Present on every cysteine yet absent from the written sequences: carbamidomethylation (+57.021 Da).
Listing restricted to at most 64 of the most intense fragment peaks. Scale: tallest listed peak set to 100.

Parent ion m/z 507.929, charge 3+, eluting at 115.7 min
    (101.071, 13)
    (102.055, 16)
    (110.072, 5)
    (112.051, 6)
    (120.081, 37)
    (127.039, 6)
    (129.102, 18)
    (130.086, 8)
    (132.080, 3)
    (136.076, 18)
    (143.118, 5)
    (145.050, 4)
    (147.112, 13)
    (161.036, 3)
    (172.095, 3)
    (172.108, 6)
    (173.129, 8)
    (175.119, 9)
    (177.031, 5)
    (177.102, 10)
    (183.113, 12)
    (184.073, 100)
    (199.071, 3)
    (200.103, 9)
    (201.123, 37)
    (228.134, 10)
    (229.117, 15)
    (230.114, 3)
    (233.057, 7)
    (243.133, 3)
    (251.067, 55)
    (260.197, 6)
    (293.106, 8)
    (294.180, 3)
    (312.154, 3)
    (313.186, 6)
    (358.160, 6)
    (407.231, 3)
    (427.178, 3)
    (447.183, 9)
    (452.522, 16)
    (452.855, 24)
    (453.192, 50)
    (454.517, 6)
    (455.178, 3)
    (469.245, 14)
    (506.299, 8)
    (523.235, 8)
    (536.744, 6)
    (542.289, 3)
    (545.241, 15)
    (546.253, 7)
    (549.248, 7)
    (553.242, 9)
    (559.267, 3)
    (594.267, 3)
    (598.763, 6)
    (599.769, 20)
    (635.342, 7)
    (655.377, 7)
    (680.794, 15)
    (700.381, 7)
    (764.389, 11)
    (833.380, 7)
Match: DLESLSIEEVM[Oxidation]LK
Reliability: 99%
Modifications: oxidation on M11
Molecular formula: C65H112N14O25S
Monoisotopic mass: 1520.7644 Da
Matched intensity: 21%
Source protein: superoxide dismutase (D9Q98_001552, A0A9D4TV03)
Protein positions: 48-60
Protein's organism: Chlorella vulgaris
Assigned peaks:
201.123	a(2)
129.102	y(1)-H2O
102.055	immonium E
229.117	b(2)
147.112	y(1)
764.389	y(6)
506.299	y(4)
130.086	y(1)-NH3
635.342	y(5)
700.381	y(6)-CH4SO
260.197	y(2)
358.160	b(3)
407.231	y(3)
427.178	b(4)-H2O

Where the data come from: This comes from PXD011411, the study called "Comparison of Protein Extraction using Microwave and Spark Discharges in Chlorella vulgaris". The sample comes from Chlorella vulgaris. Sample conditions: material: whole cells; treatment: spark discharge; extract: pellet; time: directly processed. For digestion, trypsin was used. Instrument: Q Exactive (fragmentation by HCD).